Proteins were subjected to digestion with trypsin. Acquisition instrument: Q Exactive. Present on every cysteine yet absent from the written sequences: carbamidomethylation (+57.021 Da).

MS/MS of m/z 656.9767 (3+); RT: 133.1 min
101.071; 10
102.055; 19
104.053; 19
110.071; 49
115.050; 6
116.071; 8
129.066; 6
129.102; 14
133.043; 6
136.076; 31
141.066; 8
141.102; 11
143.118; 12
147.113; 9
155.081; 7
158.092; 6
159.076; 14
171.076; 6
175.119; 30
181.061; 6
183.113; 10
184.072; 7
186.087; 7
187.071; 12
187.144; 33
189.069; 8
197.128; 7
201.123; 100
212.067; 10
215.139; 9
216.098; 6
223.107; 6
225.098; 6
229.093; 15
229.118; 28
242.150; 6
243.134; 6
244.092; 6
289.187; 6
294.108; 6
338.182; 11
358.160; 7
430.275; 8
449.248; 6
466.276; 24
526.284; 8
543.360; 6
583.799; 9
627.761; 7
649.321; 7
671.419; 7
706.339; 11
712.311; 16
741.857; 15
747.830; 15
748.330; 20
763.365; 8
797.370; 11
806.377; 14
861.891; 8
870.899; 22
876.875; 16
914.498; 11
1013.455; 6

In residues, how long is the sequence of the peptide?
The peptide is 17 residues long.

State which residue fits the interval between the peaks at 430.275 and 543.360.
Observed 113.085, residue mass 113.084, matched to leucine or isoleucine (L/I).

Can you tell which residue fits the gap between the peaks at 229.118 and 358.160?
Gap 129.042: glutamate (E), residue mass 129.043.

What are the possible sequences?
DLEEANMN[Deamidated]HENQLAAIR
Match probability: 95%

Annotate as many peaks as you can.
101.071 -> imm Q | 102.055 -> imm E | 104.053 -> imm M | 110.071 -> imm H | 158.092 -> y1-NH3+ | 175.119 -> y1+ | 186.087 -> int. AN | 201.123 -> a2+ | 215.139 -> int. LE-CO | 216.098 -> int. EN-CO | 229.118 -> b2+ | 242.150 -> int. QL | 243.134 -> int. LE | 244.092 -> int. EN | 358.160 -> b3+ | 430.275 -> y4+ | 526.284 -> y9++ | 543.360 -> y5+ | 583.799 -> y10++ | 649.321 -> y11++ | 671.419 -> y6+ | 706.339 -> y12++ | 741.857 -> y13++ | 797.370 -> y14-H2O++ | 806.377 -> y14++ | 861.891 -> y15-H2O++ | 870.899 -> y15++ | 914.498 -> y8+

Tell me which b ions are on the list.
b2 and b3.